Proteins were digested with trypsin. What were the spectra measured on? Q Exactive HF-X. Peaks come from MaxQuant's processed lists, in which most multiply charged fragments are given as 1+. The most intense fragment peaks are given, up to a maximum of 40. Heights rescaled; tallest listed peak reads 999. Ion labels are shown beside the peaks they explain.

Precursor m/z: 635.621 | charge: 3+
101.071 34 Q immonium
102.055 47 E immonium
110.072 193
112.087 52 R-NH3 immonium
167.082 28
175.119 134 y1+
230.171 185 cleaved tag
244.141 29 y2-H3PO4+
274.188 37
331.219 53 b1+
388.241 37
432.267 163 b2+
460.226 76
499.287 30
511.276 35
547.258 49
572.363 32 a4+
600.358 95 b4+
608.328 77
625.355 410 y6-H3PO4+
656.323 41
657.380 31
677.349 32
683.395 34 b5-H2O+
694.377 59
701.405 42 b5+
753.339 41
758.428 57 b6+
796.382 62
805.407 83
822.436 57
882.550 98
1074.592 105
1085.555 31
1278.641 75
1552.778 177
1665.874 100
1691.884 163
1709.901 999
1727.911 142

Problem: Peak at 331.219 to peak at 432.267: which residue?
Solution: Peak-to-peak difference 101.048; matches threonine (T), residue mass 101.048.

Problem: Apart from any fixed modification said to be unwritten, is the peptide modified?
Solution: Yes, it is modified: a TMT 6/10/11-plex tag on the N-terminus, phosphorylation on S9 and phosphorylation on S14.

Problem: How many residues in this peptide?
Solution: 15 residues in total.

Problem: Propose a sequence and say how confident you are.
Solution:
1. (tmt)-TTPATGEQS(ph)PGARS(ph)R, probability 99%

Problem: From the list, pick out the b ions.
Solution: b1, b2, b4, b5 and b6.